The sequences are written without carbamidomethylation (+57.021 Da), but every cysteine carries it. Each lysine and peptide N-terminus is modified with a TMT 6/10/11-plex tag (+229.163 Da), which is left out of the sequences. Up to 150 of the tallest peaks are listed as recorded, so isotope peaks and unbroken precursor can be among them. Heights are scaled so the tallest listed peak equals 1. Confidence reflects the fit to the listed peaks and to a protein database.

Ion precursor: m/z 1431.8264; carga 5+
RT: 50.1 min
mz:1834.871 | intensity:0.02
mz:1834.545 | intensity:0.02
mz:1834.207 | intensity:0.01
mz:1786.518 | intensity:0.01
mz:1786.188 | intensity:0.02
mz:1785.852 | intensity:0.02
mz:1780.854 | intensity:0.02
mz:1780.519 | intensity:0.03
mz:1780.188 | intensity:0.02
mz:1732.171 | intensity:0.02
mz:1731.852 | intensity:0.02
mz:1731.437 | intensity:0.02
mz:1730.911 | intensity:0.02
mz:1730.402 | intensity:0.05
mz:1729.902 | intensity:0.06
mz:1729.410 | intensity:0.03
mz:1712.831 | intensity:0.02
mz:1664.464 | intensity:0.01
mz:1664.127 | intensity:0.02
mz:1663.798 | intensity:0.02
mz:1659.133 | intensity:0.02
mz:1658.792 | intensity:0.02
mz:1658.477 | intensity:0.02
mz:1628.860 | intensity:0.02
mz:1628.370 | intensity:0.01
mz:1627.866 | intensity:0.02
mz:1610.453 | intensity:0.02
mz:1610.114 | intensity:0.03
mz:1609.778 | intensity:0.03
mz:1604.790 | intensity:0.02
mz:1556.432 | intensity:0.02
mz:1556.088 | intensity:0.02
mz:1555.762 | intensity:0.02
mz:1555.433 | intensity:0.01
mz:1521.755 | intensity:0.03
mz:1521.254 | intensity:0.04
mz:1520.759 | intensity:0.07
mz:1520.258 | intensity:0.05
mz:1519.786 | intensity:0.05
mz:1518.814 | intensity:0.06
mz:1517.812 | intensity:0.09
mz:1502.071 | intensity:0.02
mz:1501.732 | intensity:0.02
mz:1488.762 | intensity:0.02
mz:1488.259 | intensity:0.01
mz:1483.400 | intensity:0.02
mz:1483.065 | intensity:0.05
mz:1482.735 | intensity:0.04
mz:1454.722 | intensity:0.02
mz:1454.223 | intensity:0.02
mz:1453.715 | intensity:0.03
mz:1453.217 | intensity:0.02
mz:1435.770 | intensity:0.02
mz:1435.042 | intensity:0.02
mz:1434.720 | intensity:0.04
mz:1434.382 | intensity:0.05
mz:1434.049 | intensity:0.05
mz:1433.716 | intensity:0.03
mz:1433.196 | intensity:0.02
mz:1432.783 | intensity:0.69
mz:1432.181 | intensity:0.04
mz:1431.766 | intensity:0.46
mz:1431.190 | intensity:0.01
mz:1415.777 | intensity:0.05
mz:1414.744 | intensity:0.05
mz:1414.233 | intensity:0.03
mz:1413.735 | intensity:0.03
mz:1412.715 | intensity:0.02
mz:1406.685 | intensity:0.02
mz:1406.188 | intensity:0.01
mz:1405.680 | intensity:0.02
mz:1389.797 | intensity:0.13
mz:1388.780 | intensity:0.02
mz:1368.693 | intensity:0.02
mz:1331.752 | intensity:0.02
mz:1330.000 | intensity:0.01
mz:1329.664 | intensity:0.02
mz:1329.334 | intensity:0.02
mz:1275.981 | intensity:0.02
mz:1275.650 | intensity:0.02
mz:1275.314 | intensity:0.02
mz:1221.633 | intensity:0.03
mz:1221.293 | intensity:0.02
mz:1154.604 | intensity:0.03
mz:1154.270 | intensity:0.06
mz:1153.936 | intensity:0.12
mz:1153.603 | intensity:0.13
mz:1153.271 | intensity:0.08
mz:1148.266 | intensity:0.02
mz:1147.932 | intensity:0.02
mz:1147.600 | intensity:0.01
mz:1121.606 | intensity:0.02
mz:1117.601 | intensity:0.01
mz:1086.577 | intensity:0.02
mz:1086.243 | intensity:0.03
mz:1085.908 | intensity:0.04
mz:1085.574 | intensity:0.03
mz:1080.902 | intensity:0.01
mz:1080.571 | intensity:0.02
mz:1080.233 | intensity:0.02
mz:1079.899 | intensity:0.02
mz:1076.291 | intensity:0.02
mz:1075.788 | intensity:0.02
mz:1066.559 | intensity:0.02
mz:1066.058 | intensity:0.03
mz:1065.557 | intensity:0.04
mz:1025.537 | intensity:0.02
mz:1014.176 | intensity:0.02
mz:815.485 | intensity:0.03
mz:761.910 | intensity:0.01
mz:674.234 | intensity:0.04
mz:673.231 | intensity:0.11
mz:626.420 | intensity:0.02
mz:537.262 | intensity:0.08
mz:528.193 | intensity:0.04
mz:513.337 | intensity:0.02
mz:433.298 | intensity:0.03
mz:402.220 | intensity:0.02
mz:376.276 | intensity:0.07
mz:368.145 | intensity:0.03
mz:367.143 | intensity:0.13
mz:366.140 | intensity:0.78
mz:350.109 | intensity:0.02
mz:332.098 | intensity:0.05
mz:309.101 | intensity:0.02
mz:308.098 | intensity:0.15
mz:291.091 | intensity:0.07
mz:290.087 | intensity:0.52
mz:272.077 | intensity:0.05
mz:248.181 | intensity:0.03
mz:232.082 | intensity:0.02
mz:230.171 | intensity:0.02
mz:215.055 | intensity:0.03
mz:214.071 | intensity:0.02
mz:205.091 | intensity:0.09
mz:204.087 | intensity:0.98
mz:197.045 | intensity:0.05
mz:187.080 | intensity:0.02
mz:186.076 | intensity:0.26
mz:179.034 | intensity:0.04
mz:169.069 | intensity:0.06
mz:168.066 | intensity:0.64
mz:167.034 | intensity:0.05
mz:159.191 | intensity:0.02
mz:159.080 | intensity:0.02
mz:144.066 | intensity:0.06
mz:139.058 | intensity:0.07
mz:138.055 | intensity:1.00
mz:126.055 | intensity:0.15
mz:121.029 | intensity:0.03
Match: GDTHTQILEGLQFNLTQTSEADIHK with an N-glycan of about 3900 Da, composition not settled - 90%
Observed mass: 7154.096 Da
Ions assigned: HexNAc fragment 138.055 | HexNAc fragment M+1 139.058 | HexNAc fragment 144.066 | HexNAc-2H2O 168.066 | HexNAc-2H2O M+1 169.069 | HexNAc-H2O 186.076 | HexNAc-H2O M+1 187.080 | HexNAc 204.087 | HexNAc M+1 205.091 | intact tag 230.171 | HexHexNAc 366.140 | HexHexNAc M+1 367.143 | HexHexNAc M+2 368.145 | y1 376.276 | b2 402.220 | y2 513.337 | Hex2HexNAc 528.193 | y3 626.420 | b12^2 761.910 | Y0^3 1085.574 | Y0^3 M+1 1085.908 | Y0^3 M+2 1086.243 | Y0^3 M+3 1086.577 | Y1^3 1153.271 | Y1^3 M+1 1153.603 | Y1^3 M+2 1153.936 | Y1^3 M+3 1154.270 | Y0^2 1627.866 | Y0^2 M+1 1628.370 | Y0^2 M+2 1628.860 | Y1^2 1729.410 | Y1^2 M+1 1729.902 | Y1^2 M+2 1730.402 | Y1^2 M+3 1730.911

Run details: Material from Mus musculus was analysed. Sample conditions: strain: NOD; fraction: HiRIEF fraction 02. The proteins were cleaved with trypsin. Fragmentation was carried out by HCD, with Q Exactive HF as the instrument.